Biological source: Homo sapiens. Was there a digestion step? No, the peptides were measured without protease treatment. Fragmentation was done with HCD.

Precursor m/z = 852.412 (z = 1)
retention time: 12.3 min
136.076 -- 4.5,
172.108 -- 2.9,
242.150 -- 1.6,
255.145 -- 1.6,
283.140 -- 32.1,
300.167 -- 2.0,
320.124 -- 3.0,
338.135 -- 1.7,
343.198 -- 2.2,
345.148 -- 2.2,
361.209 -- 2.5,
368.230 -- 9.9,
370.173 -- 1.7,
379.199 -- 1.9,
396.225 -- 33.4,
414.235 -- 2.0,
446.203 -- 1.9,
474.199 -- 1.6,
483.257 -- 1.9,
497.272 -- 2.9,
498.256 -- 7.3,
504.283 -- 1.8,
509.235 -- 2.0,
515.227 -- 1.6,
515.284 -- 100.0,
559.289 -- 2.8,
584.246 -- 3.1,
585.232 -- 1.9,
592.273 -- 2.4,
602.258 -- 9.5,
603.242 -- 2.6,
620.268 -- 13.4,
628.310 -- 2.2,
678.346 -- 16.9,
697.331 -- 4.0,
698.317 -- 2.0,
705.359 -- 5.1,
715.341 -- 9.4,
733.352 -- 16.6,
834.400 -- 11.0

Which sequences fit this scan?
SSYPGQIT
Estimated confidence: near certain

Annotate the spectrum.
136.076 (Y immonium); 242.150 (internal-QI); 283.140 (internal-PGQ); 338.135 (b_3); 343.198 (y_3-H2O); 361.209 (y_3); 396.225 (internal-PGQI); 446.203 (internal-YPGQ); 474.199 (b_5-H2O); 497.272 (y_5-H2O); 498.256 (y_5-NH3); 515.284 (y_5); 592.273 (a_6); 602.258 (b_6-H2O); 603.242 (b_6-NH3); 620.268 (b_6); 678.346 (y_6); 705.359 (a_7); 715.341 (b_7-H2O); 733.352 (b_7); 834.400 (precursor-H2O)

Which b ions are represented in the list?
b3, b6 and b7.

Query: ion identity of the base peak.
m/z 515.284: y_5, the last 5 residues (PGQIT), charge 1+.

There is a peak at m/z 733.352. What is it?
m/z 733.352 = b_7; the first 7 residues (SSYPGQI), charge 1+.